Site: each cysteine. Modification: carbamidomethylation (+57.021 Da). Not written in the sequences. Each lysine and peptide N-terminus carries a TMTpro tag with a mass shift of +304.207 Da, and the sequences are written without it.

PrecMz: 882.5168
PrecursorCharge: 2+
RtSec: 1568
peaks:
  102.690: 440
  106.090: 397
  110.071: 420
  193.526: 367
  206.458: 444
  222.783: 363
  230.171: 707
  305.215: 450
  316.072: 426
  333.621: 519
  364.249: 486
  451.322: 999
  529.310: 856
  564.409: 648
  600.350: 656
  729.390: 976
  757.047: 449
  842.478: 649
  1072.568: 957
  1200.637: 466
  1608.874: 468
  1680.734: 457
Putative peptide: SHAELTEQIK
Confidence: 0.99
Calculated mass: 1763.0074 Da | Intensity explained: 56% | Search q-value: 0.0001 | Protein's organism: Mus musculus | Residues whose order the peaks leave open: S1-H2, T6-E7
Annotated peaks: 451.322 = y1, 729.390 = b4, 1072.568 = b7, 529.310 = b2, 600.350 = b3, 842.478 = b5, 564.409 = y2, 1200.637 = b8, 305.215 = tag ion, 110.071 = imm(H)

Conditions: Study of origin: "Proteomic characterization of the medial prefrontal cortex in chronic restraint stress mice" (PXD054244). Organism of origin: Mus musculus. Sample details: material: medial prefrontal cortex. Proteins were cut into peptides with trypsin. Instrument = Orbitrap Fusion Lumos.